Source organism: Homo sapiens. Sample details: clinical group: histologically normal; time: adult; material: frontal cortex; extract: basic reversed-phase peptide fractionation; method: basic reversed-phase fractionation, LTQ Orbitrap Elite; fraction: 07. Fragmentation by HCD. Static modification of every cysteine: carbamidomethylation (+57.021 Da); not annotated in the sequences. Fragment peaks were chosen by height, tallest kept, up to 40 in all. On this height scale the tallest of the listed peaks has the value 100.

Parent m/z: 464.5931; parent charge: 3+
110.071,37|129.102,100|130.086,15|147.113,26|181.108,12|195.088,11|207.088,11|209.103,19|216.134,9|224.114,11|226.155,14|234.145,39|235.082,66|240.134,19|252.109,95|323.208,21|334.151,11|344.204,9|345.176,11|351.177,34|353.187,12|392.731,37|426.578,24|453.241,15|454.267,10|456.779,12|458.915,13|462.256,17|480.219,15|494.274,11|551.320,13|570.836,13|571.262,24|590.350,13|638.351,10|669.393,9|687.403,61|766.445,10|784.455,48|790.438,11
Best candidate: NHVEKPPKVESK - 99%
Chemical formula: C61H102N18O19 | Mass error: +0.4 ppm | Cleavages seen: 10 of 11 | Protein's organism: Homo sapiens | Order not shown by the fragments: V9-E10
Interpreted peaks:
110.071 → H immonium
129.102 → y(1)-H2O
130.086 → y(1)-NH3
147.113 → y(1)
216.134 → y(2)-H2O
224.114 → a(2)
226.155 → internal KP
234.145 → y(2)
235.082 → b(2)-NH3
252.109 → b(2)
323.208 → internal KPP
334.151 → b(3)-NH3
344.204 → y(6)++
345.176 → y(3)-H2O
351.177 → b(3)
353.187 → b(6)++
392.731 → y(7)++
426.578 → y(11)+++
454.267 → internal VEKP
456.779 → y(8)++
458.915 → precursor-NH3+++
462.256 → y(4)
480.219 → b(4)
494.274 → internal HVEK
551.320 → internal PPKVE
570.836 → y(10)++
590.350 → y(5)
638.351 → internal PPKVES
669.393 → y(6)-H2O
687.403 → y(6)
766.445 → y(7)-H2O
784.455 → y(7)